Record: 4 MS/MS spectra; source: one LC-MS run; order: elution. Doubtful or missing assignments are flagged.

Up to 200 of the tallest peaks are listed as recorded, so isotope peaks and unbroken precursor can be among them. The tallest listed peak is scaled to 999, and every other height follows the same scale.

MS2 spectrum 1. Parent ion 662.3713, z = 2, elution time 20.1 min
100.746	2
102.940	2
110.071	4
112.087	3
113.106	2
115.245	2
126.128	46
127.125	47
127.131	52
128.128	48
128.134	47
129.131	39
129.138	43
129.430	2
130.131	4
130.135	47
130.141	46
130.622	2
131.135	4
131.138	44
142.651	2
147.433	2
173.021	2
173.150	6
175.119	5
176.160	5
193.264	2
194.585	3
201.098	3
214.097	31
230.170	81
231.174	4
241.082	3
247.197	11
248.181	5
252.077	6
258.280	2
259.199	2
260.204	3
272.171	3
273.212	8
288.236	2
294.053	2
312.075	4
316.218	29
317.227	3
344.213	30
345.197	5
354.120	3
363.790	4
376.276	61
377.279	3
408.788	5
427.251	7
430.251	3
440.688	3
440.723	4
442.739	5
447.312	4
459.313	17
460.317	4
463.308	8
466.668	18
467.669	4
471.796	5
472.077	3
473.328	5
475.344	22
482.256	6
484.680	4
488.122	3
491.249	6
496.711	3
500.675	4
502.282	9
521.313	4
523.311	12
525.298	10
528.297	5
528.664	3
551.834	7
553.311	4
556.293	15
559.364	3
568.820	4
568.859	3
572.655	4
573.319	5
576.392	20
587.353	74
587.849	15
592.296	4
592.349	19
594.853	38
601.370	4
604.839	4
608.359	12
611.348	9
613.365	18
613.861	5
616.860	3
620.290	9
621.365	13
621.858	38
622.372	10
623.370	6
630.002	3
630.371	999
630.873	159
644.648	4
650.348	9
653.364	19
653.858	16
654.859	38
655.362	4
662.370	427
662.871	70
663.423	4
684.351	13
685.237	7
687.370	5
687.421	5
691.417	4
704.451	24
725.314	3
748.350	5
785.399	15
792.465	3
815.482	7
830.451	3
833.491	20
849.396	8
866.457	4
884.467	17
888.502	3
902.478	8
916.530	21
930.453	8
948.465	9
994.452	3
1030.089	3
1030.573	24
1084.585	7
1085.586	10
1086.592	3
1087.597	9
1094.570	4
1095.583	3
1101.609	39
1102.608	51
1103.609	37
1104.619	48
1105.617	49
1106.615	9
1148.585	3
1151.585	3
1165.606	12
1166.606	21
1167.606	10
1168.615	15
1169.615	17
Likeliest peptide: [TMT6plex]-NM[Oxidation]EQTVK[TMT6plex] [0.90]
Formula: C50[13C]8H100N12[15N]2O18S
Explained intensity: 71%
Bond coverage: 6 of 6
Interpreted peaks:
mz,ion
630.371,prec-CH4SO++
662.370,prec++
630.873,prec-CH4SO++ iso1
230.170,intact tag
662.871,prec++ iso1
376.276,y(1)
127.131,reporter ion
128.128,reporter ion
127.125,reporter ion
130.135,reporter ion
128.134,reporter ion
126.128,reporter ion
130.141,reporter ion
131.138,reporter ion
129.138,reporter ion
129.131,reporter ion
344.213,b(1)
316.218,a(1)
704.451,y(4)
475.344,y(2)
916.530,y(6)-CH4SO
576.392,y(3)
833.491,y(5)
653.364,prec-H2O++
884.467,b(6)-CH4SO
556.293,b(3)-CH4SO
785.399,b(5)-CH4SO
684.351,b(4)-CH4SO
948.465,b(6)
620.290,b(3)
849.396,b(5)
930.453,b(6)-H2O
815.482,y(5)-H2O
427.251,b(2)-CH4SO
482.256,y(6)-NH3++
491.249,b(2)
748.350,b(4)
687.421,y(4)-NH3
231.174,intact tag iso1
592.296,a(3)
130.131,reporter ion
131.135,reporter ion
559.364,y(3)-NH3
377.279,y(1) iso1

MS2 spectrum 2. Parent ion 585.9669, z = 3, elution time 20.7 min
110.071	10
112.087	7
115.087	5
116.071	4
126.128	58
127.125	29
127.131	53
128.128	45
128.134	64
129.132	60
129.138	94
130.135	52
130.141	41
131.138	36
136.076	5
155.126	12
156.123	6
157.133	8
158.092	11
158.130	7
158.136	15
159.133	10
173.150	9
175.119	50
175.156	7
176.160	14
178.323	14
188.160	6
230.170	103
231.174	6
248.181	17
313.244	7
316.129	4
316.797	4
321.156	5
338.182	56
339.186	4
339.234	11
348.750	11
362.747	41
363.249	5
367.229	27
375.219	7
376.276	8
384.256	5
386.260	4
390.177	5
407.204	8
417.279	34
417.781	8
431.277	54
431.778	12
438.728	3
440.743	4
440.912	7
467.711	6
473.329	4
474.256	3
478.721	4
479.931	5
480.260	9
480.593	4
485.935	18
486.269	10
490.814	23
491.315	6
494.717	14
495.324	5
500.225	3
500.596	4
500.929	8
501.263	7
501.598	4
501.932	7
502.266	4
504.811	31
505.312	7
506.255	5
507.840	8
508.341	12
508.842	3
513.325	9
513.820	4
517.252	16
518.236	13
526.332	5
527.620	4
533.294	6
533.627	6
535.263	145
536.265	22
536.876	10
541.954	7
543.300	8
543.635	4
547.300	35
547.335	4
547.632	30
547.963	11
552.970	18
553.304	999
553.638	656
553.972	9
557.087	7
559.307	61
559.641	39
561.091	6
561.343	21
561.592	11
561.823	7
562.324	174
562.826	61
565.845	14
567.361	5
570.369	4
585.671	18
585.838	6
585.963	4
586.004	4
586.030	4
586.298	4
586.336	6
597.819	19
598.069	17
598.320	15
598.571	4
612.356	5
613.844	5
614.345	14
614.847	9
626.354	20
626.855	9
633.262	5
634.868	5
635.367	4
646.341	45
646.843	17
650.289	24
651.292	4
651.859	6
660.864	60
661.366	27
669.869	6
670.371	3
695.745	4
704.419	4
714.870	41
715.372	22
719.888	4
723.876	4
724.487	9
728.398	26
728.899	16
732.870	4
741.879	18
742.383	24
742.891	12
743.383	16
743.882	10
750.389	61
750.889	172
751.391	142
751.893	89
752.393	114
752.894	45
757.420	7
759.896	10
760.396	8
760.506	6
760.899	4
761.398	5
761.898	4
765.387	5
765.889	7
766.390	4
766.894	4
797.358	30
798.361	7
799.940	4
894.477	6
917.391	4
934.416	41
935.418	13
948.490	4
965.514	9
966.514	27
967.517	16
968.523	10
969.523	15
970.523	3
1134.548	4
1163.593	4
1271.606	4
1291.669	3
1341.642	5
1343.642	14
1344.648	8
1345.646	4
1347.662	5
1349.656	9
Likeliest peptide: [TMT6plex]-HK[TMT6plex]HFDQS[Phospho]YR [0.90]
Formula: C70[13C]8H117N20[15N]2O22P
Explained intensity: 63%
Bond coverage: 8 of 8
From protein: Myomesin 2 (Myom2, Q14BI5)
Interpreted peaks:
mz,ion
553.304,prec-H3PO4+++
553.638,prec-H3PO4+++ iso1
562.324,b(5)++
535.263,y(4)-H3PO4
230.170,intact tag
129.138,reporter ion
128.134,reporter ion
562.826,b(5)++ iso1
129.132,reporter ion
660.864,b(7)-H3PO4++
126.128,reporter ion
338.182,y(2)
431.277,b(3)++
127.131,reporter ion
130.135,reporter ion
175.119,y(1)
128.128,reporter ion
646.341,y(8)-H3PO4++
362.747,b(2)++
130.141,reporter ion
934.416,y(7)-H3PO4
131.138,reporter ion
504.811,b(4)++
797.358,y(6)-H3PO4
127.125,reporter ion
367.229,b(1)
661.366,b(7)-H3PO4++ iso1
650.289,y(5)-H3PO4
536.265,y(4)-H3PO4 iso1
626.354,b(6)++
646.843,y(8)-H3PO4++ iso1
935.418,y(7)-H3PO4 iso1
431.778,b(3)++ iso1
158.092,y(1)-NH3
339.234,a(1)
110.071,imm H
553.972,prec-H3PO4+++ iso2
626.855,b(6)++ iso1
724.487,b(2)
407.204,y(3)-H3PO4
505.312,b(4)++ iso1
112.087,imm R-NH3
757.420,internal K[TMT6plex]HFD
798.361,y(6)-H3PO4 iso1
467.711,y(7)-H3PO4++
231.174,intact tag iso1
321.156,y(2)-NH3
495.324,internal K[TMT6plex]H
363.249,b(2)++ iso1
136.076,imm Y
585.963,prec+++
339.186,y(2) iso1
651.292,y(5)-H3PO4 iso1
586.298,prec+++ iso1
1291.669,y(8)-H3PO4

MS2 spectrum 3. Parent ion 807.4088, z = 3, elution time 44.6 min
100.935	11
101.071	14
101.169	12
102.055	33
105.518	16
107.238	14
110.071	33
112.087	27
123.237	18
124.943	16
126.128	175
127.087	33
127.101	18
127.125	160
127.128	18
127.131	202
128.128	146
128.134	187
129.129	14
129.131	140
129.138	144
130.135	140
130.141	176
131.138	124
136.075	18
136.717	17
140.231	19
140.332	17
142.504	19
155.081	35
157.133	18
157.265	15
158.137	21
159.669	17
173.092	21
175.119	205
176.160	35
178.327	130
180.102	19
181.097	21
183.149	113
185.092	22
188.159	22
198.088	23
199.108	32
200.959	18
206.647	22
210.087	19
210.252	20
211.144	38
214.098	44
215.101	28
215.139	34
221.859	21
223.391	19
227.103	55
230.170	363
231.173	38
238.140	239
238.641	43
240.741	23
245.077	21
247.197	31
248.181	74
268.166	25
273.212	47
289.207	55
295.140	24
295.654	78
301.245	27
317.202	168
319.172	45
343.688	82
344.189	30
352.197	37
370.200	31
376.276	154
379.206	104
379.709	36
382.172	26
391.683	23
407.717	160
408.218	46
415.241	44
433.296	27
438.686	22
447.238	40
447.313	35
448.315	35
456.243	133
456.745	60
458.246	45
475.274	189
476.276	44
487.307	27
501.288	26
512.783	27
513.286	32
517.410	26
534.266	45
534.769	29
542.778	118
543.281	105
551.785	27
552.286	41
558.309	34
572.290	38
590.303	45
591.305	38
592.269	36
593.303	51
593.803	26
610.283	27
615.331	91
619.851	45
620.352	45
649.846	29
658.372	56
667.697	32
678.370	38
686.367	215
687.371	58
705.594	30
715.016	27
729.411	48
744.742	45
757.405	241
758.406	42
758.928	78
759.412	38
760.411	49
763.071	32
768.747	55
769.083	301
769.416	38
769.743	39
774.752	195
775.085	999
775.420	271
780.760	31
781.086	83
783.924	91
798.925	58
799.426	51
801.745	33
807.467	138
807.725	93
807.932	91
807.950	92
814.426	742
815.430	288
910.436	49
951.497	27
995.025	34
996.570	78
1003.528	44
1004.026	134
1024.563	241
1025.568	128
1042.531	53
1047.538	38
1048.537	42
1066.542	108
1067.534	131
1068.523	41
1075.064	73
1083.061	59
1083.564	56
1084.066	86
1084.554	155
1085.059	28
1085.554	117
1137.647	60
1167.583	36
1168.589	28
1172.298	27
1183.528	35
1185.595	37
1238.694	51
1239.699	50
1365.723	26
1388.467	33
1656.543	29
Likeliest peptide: [TMT6plex]-SPSGGAAGPLLTPS[Phospho]QSLDGSRR [0.50]; or [TMT6plex]-SPSGGAAGPLLTPSQS[Phospho]LDGSRR [0.45]
Same sequence; the site is what is uncertain.
From protein: BTB/POZ domain-containing protein KCTD12 (Kctd12, Q6WVG3)
Interpreted peaks (first sequence):
mz,ion
814.426,b(8)
230.170,intact tag
815.430,b(8) iso1
757.405,b(7)
1024.563,b(10)
238.140,y(4)++
686.367,b(6)
175.119,y(1)
127.131,reporter ion
774.752,prec-H3PO4+++
475.274,y(4)
128.134,reporter ion
130.141,reporter ion
126.128,reporter ion
317.202,b(1)
127.125,reporter ion
1084.554,y(10)-H3PO4
128.128,reporter ion
129.138,reporter ion
129.131,reporter ion
130.135,reporter ion
1025.568,b(10) iso1
131.138,reporter ion
542.778,y(10)-H3PO4++
1085.554,y(10)-H3PO4 iso1
543.281,y(10)-H3PO4++ iso1
615.331,b(5)
295.654,y(5)++
996.570,a(10)
1137.647,b(11)
687.371,b(6) iso1
658.372,a(6)
289.207,a(1)
1238.694,b(12)
593.303,y(11)-H3PO4++
1239.699,b(12) iso1
729.411,a(7)
458.246,y(4)-NH3
590.303,y(5)
476.276,y(4) iso1
1003.528,y(21)-H3PO4++
238.641,y(4)++ iso1
758.406,b(7) iso1
572.290,y(5)-H2O
231.173,intact tag iso1
759.412,b(7) iso2
1185.595,y(11)-H3PO4
352.197,y(6)++
558.309,b(4)
649.846,y(12)-H3PO4++
112.087,imm R-NH3
593.803,y(11)-H3PO4++ iso1
501.288,b(3)
268.166,internal GPL
127.128,reporter ion
101.071,imm Q
129.129,reporter ion

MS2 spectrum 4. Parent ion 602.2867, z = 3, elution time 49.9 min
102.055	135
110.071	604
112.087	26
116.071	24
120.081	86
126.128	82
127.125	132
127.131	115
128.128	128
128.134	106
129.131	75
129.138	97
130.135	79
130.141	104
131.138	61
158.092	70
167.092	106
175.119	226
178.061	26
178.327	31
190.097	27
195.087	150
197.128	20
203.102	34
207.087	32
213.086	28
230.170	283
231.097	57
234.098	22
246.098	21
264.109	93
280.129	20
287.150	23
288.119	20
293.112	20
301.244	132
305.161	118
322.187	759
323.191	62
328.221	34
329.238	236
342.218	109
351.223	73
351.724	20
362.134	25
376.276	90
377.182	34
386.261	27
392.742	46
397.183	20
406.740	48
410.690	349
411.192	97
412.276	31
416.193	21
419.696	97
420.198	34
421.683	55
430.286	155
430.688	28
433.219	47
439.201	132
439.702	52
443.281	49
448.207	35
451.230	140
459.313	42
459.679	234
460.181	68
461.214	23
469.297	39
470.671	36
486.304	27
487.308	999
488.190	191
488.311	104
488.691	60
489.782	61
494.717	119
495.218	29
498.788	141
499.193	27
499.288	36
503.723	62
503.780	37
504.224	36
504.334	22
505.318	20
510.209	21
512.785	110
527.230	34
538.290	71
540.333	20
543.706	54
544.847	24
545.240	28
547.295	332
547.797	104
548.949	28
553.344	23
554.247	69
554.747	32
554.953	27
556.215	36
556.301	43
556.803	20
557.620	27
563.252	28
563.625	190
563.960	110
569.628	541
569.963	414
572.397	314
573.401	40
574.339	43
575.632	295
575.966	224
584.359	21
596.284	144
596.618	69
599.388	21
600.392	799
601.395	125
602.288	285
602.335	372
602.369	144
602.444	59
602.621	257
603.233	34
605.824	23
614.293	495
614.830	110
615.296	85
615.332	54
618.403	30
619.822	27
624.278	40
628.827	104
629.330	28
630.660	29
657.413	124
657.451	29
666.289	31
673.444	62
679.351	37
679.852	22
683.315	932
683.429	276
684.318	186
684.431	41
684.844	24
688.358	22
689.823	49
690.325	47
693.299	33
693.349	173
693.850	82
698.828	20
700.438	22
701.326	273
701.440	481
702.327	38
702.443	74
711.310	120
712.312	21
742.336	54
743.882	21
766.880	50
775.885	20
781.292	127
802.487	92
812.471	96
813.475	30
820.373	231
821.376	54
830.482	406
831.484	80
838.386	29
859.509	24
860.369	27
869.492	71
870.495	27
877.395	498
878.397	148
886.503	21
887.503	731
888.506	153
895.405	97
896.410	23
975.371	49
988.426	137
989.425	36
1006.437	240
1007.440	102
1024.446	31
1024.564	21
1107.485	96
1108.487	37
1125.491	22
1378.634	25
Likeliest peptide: [TMT6plex]-VTGLTEGHS[Phospho]YEFR [0.99]
Formula: C74[13C]4H119N19[15N]O27P
Explained intensity: 75%
Bond coverage: 12 of 12
From protein: Titin (Ttn, A2ASS6)
Interpreted peaks:
mz,ion
487.308,b(3)
683.315,y(5)-H3PO4
600.392,b(4)
322.187,y(2)
887.503,b(7)
110.071,imm H
569.628,prec-H3PO4+++
877.395,y(7)-H3PO4
614.293,y(4)
701.440,b(5)
569.963,prec-H3PO4+++ iso1
830.482,b(6)
410.690,y(6)-H3PO4++
547.295,b(9)-H3PO4++
572.397,a(4)
602.288,prec+++
230.170,intact tag
683.429,b(5)-H2O
1006.437,y(8)-H3PO4
329.238,b(1)
459.679,y(6)++
820.373,y(6)-H3PO4
175.119,y(1)
488.190,y(7)++
684.318,y(5)-H3PO4 iso1
693.349,b(11)-H3PO4++
430.286,b(2)
888.506,b(7) iso1
195.087,internal GH
878.397,y(7)-H3PO4 iso1
596.284,b(9)++
451.230,y(3)
102.055,imm E
301.244,a(1)
127.125,reporter ion
439.201,y(7)-H3PO4++
128.128,reporter ion
781.292,y(5)
601.395,b(4) iso1
305.161,y(2)-NH3
127.131,reporter ion
512.785,b(8)++
167.092,internal GH-CO
128.134,reporter ion
130.141,reporter ion
488.311,b(3) iso1
547.797,b(9)-H3PO4++ iso1
628.827,b(10)-H3PO4++
1007.440,y(8)-H3PO4 iso1
129.138,reporter ion
411.192,y(6)-H3PO4++ iso1
1107.485,y(9)-H3PO4
812.471,b(6)-H2O
802.487,a(6)
120.081,imm F
615.296,y(4) iso1
126.128,reporter ion
693.850,b(11)-H3PO4++ iso1
831.484,b(6) iso1
130.135,reporter ion
129.131,reporter ion
702.443,b(5) iso1
869.492,b(7)-H2O
158.092,y(1)-NH3
554.247,y(9)-H3PO4++
460.181,y(6)++ iso1
503.723,y(8)-H3PO4++
673.444,a(5)
323.191,y(2) iso1
131.138,reporter ion
488.691,y(7)++ iso1
231.097,internal TE
821.376,y(6)-H3PO4 iso1
742.336,b(11)++
543.706,y(8)-H2O++
439.702,y(7)-H3PO4++ iso1
766.880,b(12)-H3PO4++
689.823,y(12)-H3PO4++
975.371,y(7)
433.219,y(3)-H2O
690.325,y(12)-H3PO4++ iso1
459.313,a(3)
684.431,b(5)-H2O iso1
573.401,a(4) iso1
469.297,b(3)-H2O
503.780,b(8)-H2O++
1108.487,y(9)-H3PO4 iso1
504.224,y(8)-H3PO4++ iso1
203.102,internal TE-CO
554.747,y(9)-H3PO4++ iso1
412.276,b(2)-H2O
813.475,b(6)-H2O iso1
629.330,b(10)-H3PO4++ iso1
213.086,internal TE-H2O
870.495,b(7)-H2O iso1
112.087,imm R-NH3
1378.634,y(12)-H3PO4
859.509,a(7)
1024.564,b(8)
293.112,internal YE
288.119,internal TEG

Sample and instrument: Origin (species): Mus musculus. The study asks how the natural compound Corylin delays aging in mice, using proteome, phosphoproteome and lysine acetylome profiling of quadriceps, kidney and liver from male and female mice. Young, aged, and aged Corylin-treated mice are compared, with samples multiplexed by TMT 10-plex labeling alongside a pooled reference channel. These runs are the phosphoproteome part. Recorded for this sample: strain: C57BL/6J; material: quadriceps muscle; extract: TiO2 phosphopeptide enrichment (acetyl-lysine flow-through); sex: male; mixed groups: young, aged, aged + Corylin, pooled reference. Proteolysis: trypsin. Tandem mass spectra were obtained on Orbitrap Fusion Lumos.